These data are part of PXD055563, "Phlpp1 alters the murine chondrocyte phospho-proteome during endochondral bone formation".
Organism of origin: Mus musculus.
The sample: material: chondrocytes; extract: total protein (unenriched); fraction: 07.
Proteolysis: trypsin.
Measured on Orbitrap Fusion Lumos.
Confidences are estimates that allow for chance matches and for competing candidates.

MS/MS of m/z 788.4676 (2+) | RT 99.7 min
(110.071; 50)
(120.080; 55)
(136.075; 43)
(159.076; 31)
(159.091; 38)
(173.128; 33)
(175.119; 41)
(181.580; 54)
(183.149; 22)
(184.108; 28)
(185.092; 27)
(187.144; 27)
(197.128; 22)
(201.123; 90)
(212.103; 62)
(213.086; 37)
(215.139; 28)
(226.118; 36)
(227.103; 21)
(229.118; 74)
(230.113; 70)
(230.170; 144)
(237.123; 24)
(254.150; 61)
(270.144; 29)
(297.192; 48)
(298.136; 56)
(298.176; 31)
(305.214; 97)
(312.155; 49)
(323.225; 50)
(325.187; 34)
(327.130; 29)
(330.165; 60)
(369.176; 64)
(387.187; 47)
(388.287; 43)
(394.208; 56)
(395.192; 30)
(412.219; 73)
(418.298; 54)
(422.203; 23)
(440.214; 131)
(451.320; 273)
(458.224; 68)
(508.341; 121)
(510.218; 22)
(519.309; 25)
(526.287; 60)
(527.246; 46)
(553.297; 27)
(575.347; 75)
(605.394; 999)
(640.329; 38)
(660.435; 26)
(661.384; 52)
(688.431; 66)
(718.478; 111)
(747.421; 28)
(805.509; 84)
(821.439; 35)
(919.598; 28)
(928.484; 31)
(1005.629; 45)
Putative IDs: {"AGTLDLSLSLPGK(+304.21)": "99%"}
Mods: a TMTpro tag on K13 | Monoisotopic mass: 1574.9204 Da | Precursor mass error: +0.1 ppm | Intensity explained: 61% | Source protein: Thrombospondin-1 (Thbs1, P35441) | Taxon: Mus musculus | Observed mass: 1574.921 Da
Explained peaks: 159.08 -> int. GT, 173.13 -> int. LS-CO, 187.14 -> int. TL-CO, 197.13 -> int. TL-H2O, 201.12 -> int. LS, 212.10 -> b3-H2O, 215.14 -> int. TL, 229.12 -> int. LD, 230.11 -> b3, 298.18 -> int. SLP, 305.21 -> intact tag, 312.16 -> int. TLD-H2O, 325.19 -> b4-H2O, 330.17 -> int. TLD, 387.19 -> int. GTLD, 440.21 -> b5-H2O, 451.32 -> y1, 458.22 -> b5, 508.34 -> y2, 553.30 -> b6-H2O, 605.39 -> y3, 640.33 -> b7-H2O, 718.48 -> y4, 805.51 -> y5, 1005.63 -> y7